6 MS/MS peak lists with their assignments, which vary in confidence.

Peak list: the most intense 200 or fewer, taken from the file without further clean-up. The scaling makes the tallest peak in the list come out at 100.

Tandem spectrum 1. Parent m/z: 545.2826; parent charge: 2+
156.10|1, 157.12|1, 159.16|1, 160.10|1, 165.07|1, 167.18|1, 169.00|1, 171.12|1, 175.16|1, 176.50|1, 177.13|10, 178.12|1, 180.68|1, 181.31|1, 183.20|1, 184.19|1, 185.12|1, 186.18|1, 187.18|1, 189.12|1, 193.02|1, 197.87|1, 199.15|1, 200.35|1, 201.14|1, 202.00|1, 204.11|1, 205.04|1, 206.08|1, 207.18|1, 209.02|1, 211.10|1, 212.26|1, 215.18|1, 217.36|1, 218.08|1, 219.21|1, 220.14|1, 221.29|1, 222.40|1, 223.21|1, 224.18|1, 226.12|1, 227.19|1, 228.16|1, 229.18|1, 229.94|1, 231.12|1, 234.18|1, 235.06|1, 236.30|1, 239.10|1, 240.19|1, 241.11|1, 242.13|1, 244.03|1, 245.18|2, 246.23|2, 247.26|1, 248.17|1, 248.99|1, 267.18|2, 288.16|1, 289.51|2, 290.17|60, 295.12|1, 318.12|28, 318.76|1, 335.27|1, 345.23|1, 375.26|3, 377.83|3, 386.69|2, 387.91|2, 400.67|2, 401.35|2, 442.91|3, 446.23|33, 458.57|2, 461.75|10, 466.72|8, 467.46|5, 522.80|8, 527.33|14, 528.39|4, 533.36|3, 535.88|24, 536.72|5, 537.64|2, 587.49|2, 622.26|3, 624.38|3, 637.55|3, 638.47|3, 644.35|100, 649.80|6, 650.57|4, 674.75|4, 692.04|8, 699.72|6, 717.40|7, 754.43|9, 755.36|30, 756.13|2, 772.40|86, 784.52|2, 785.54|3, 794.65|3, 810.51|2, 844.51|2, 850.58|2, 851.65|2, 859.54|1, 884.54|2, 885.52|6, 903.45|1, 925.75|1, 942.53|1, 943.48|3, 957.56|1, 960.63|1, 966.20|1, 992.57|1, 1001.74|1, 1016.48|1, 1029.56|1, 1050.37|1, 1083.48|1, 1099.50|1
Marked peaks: 177.13 a1, 246.23 y2, 290.17 a2, 318.12 b2, 375.26 y3, 446.23 b3, 644.35 y6, 754.43 y7-H2O, 755.36 y7-NH3, 772.40 y7, 885.52 y8, 943.48 b8
Likeliest peptide: [+57.0215]-FLQPGDEVK
Probability correct: 85%
Elemental formula: C49H76N12O16
Precursor mass error: +0.4 ppm

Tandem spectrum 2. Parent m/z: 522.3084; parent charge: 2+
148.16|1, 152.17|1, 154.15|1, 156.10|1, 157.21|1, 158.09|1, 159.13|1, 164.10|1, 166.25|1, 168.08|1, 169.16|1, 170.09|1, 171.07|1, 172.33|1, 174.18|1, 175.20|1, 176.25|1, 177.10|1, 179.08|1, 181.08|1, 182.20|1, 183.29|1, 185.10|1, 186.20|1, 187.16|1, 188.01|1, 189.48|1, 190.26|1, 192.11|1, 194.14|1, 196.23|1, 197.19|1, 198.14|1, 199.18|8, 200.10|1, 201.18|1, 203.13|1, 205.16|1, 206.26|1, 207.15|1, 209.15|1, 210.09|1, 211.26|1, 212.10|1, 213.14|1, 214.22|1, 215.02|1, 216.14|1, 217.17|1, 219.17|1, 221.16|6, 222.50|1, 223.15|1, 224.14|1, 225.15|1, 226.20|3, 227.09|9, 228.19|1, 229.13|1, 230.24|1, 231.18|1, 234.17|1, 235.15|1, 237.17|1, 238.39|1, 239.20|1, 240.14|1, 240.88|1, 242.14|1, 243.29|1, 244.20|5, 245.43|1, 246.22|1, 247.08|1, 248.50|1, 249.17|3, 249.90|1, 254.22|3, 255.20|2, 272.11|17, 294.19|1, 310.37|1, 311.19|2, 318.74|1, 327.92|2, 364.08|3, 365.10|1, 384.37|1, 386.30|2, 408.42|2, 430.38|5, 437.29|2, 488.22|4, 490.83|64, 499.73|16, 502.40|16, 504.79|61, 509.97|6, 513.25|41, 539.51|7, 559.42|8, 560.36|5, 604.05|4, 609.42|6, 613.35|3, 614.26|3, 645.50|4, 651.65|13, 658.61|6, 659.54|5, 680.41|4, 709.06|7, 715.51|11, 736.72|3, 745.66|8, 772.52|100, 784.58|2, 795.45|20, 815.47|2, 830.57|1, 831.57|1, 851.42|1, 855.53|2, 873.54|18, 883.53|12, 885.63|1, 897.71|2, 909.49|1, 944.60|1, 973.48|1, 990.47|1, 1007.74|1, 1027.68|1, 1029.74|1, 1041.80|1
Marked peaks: 244.20 a2, 254.22 b2-H2O, 272.11 b2, 311.19 b3-H2O, 386.30 b4, 430.38 y4, 437.29 y9++, 513.25 prec-H2O++, 559.42 y5, 658.61 y6, 715.51 y7, 772.52 y8, 784.58 b8, 873.54 y9, 897.71 b9
Likeliest peptide: [+57.0215]-LTGGVEGLLK
Probability correct: 75%

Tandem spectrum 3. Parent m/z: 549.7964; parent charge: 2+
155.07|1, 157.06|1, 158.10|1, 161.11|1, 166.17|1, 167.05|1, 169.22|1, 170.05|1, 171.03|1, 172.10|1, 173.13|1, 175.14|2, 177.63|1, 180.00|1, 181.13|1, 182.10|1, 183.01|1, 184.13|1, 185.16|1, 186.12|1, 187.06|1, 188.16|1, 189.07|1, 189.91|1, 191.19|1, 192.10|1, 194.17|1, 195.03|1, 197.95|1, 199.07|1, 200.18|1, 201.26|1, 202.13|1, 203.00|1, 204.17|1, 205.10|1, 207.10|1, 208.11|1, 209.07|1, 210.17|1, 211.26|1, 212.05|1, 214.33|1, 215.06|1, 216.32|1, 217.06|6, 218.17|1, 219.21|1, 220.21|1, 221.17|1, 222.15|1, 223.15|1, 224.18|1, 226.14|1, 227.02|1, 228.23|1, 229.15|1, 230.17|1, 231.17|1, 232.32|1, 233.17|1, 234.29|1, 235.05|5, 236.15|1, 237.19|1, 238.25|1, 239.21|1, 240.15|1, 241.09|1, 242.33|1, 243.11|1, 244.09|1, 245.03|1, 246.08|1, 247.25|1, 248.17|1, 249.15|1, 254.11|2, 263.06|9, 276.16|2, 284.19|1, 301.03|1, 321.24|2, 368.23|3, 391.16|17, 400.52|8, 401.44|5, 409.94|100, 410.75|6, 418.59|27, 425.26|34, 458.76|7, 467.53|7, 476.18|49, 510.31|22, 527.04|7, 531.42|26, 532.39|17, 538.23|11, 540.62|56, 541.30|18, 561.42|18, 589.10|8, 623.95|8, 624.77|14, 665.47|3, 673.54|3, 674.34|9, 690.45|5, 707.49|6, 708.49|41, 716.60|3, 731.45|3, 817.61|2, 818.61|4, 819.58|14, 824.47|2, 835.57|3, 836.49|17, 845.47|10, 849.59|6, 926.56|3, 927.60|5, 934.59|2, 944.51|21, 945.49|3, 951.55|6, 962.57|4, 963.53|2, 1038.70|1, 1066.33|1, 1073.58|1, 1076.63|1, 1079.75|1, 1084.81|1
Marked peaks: 235.05 a2, 254.11 y2, 263.06 b2, 368.23 y3, 391.16 b3, 425.26 y4, 476.18 y8++, 510.31 a4, 538.23 b4, 540.62 prec-H2O++, 561.42 y5, 674.34 b5, 690.45 y6-H2O, 708.49 y6, 731.45 b6, 836.49 y7, 845.47 b7, 926.56 b8-H2O, 934.59 y8-NH3, 944.51 b8, 945.49 b8 iso1, 951.55 y8
Likeliest peptide: FDQFK[+8.0142]GNVK[+8.0142]
Probability correct: 90%
Elemental formula: C38[13C]12H75N9[15N]4O14
Precursor mass error: -5.3 ppm

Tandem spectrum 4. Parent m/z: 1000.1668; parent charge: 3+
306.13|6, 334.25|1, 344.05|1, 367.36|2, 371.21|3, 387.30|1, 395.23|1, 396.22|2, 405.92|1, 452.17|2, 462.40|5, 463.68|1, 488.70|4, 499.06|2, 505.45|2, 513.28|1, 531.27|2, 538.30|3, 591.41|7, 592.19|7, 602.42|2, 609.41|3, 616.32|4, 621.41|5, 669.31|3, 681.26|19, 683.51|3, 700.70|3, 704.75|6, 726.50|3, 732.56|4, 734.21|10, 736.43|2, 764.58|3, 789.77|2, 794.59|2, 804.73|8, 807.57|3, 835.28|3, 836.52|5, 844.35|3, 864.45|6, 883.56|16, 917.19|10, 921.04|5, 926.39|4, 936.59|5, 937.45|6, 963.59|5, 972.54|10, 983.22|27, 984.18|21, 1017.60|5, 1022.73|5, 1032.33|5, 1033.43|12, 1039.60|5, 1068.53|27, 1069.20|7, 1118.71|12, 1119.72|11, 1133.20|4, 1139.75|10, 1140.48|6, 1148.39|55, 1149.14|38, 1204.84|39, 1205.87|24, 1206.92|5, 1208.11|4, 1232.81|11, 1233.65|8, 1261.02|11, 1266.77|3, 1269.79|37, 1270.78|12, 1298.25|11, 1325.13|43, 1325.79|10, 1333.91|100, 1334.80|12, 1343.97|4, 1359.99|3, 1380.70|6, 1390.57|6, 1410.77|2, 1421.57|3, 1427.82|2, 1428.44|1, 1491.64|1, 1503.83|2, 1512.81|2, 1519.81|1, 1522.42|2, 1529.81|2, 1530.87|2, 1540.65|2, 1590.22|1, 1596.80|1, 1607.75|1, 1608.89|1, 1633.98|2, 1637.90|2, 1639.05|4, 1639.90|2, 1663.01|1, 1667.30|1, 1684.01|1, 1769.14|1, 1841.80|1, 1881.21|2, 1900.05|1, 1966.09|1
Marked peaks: 306.13 a2, 462.40 b3, 591.41 b4, 681.26 y12++, 807.57 y7, 836.52 a6, 864.45 b6, 983.22 y17++, 1017.60 b8-NH3, 1068.53 y19++, 1118.71 y10, 1148.39 y20++, 1204.84 y21++, 1232.81 y11, 1233.65 y11 iso1, 1261.02 b21++ or y22-NH3++
Likeliest peptide: [+57.0215]-YLQEIC[+57.0215]AVDQDFVKNPDVTVEAFLK
Probability correct: 75%

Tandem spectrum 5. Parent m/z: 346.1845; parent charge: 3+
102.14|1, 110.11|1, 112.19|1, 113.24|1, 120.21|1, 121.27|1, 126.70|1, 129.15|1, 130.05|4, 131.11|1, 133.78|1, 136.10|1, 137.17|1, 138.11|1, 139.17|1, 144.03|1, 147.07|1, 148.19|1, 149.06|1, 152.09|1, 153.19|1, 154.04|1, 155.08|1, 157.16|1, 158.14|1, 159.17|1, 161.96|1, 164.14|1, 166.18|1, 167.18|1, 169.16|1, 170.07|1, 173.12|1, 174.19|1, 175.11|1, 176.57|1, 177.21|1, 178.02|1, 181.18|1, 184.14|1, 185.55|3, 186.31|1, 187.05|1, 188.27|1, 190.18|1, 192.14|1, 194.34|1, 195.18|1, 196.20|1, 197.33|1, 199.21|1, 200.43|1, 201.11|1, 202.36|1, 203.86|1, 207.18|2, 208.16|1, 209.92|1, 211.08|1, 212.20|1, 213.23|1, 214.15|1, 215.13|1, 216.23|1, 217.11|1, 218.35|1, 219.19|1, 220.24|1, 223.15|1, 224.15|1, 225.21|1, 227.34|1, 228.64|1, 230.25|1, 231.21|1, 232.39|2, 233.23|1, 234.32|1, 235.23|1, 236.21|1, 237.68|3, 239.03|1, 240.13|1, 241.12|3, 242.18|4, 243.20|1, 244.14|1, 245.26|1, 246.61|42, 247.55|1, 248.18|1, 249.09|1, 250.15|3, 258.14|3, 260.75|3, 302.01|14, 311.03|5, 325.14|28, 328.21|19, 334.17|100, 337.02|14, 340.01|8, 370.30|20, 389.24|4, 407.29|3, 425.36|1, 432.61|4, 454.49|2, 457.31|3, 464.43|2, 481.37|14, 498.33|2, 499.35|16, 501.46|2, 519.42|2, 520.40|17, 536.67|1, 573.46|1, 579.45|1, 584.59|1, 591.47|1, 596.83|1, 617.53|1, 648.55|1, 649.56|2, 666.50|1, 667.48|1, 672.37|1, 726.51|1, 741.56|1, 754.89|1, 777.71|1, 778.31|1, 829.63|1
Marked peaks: 241.12 y4-H2O++, 242.18 y2, 250.15 y4++, 260.75 b4-H2O++, 325.14 b5-H2O++, 334.17 b5++, 370.30 y3, 389.24 b6-H2O++, 407.29 b3-H2O, 454.49 y7++, 481.37 y4-H2O, 499.35 y4, 520.40 b4-H2O
Likeliest peptide: ER[+10.0083]EIEQSK[+8.0142]
Probability correct: 99%
Elemental formula: C29[13C]12H71N7[15N]6O17
Precursor mass error: +0.1 ppm

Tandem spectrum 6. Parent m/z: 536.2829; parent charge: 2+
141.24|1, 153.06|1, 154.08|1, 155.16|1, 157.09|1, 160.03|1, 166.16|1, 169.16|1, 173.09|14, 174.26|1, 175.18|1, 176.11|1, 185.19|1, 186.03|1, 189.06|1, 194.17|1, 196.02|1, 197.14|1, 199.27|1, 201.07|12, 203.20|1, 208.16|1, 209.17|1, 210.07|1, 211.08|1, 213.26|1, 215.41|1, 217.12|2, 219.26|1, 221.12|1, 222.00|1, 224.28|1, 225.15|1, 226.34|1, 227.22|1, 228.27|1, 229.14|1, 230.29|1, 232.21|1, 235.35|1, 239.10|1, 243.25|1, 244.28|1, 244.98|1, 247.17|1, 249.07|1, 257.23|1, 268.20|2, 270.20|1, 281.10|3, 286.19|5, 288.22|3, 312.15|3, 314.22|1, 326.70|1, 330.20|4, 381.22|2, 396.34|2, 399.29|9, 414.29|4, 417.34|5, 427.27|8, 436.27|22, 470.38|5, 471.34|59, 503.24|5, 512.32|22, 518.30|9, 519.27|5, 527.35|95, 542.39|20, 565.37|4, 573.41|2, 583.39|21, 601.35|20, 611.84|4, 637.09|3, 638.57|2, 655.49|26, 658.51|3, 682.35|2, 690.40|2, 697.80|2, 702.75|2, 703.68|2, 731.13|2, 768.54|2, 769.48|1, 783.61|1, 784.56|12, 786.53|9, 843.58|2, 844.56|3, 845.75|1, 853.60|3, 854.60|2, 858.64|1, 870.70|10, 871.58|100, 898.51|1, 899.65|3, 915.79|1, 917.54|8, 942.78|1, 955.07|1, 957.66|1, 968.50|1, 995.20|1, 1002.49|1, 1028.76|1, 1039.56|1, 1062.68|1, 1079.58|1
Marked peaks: 173.09 a2, 201.07 b2, 268.20 y2-H2O, 286.19 y2, 288.22 b3, 396.34 y3-H2O, 399.29 b4-H2O, 414.29 y3, 417.34 b4, 427.27 y8-H2O++, 436.27 y8++, 471.34 y4, 512.32 b5-H2O, 527.35 prec-H2O++, 542.39 y5, 573.41 a6, 583.39 b6-H2O, 601.35 b6, 655.49 y6, 658.51 b7, 784.56 y7, 786.53 b8, 853.60 y8-H2O, 854.60 y8-H2O iso1, 871.58 y8, 899.65 b9-H2O, 917.54 b9
Likeliest peptide: SLSELAGQMK[+8.0142]
Probability correct: 99%
Elemental formula: C38[13C]6H78N10[15N]2O16S
Precursor mass error: -0.8 ppm

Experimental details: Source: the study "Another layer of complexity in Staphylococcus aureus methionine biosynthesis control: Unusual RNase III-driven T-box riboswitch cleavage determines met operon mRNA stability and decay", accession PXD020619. The origin of the sample is Staphylococcus aureus subsp. aureus str. Newman. Digestion of the proteins employed trypsin. The fragment scans are low resolution (about ±0.5 m/z).